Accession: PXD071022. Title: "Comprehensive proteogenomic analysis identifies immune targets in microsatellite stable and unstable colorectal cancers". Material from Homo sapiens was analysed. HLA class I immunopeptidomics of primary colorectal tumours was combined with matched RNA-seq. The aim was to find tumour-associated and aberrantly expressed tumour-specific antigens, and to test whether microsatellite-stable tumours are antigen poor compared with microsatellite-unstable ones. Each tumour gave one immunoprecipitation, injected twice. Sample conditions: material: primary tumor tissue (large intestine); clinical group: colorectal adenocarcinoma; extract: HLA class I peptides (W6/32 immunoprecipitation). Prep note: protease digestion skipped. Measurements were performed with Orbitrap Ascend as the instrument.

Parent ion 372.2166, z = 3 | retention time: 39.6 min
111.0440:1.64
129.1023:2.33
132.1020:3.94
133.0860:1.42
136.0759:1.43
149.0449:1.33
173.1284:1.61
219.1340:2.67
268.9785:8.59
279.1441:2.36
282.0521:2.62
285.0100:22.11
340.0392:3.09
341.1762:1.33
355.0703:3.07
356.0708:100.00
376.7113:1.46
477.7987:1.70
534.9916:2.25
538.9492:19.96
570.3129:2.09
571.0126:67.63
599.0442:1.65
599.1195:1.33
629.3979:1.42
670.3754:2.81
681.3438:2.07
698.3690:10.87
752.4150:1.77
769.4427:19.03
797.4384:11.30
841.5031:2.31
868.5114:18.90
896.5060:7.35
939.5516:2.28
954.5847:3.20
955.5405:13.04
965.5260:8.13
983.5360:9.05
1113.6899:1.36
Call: RERQQVVSL (prob. 0.98)
Formula: C46H83N17O15
Mass error: +2.3 ppm
Matched intensity: 30%
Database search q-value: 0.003
Matched peaks:
| m/z | ion |
|---|---|
| 132.1020 | y1 |
| 219.1340 | y2 |
| 341.1762 | b5-NH3²⁺ |
| 570.3129 | b4 |
| 670.3754 | a5 |
| 681.3438 | b5-NH3 |
| 698.3690 | b5 |
| 769.4427 | a6 |
| 797.4384 | b6 |
| 868.5114 | a7 |
| 896.5060 | b7 |
| 955.5405 | a8 |
| 965.5260 | b8-H2O |
| 983.5360 | b8 |